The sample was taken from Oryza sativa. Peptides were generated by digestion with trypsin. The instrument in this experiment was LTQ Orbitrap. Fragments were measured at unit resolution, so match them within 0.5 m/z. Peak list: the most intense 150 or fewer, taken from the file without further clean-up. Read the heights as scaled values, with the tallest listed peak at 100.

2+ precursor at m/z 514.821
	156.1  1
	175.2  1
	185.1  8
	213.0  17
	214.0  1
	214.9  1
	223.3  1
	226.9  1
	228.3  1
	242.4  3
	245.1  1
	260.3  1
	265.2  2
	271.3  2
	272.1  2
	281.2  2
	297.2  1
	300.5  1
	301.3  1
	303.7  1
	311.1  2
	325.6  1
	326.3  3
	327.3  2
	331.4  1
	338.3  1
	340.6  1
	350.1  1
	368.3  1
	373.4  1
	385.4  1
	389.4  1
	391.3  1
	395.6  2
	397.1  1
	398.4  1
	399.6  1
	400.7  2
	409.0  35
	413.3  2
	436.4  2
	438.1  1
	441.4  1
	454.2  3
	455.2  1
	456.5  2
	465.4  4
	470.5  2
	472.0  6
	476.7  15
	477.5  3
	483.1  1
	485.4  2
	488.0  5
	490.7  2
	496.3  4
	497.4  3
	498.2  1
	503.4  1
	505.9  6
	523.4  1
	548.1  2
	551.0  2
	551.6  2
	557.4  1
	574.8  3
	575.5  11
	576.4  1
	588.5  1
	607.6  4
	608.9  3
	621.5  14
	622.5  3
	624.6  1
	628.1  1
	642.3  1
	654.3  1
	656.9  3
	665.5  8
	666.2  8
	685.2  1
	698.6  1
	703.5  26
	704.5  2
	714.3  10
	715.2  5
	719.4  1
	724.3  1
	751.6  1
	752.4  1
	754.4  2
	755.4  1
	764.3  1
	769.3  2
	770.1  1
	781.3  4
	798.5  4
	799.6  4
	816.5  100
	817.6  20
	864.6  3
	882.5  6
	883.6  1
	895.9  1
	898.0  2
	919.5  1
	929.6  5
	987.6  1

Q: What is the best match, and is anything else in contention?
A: VLLQSDLIK
Match probability: 0.99

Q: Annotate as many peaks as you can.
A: y7 (816.5) | y7²⁺ (409.0) | y6 (703.5) | y7 13C (817.6) | b2 (213.0) | y5 (575.5) | a2 (185.1) | b8 (882.5) | p-H2O²⁺ (505.9) | y8 (929.6) | y7-H2O (798.5) | y8²⁺ (465.4) | b3 (326.3) | b4 (454.2) | b8-H2O (864.6) | y6 13C (704.5) | b8 13C (883.6) | y5 13C (576.4) | b4 13C (455.2)

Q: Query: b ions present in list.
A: b2, b3, b4 and b8.

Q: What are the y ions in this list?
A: y5, y6, y7 and y8.

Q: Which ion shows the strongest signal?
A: m/z 816.5: y7, the last 7 residues (LQSDLIK), charge 1+.

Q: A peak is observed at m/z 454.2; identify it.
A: m/z 454.2 is assigned as b4, that is, the first 4 residues (VLLQ), charge 1+.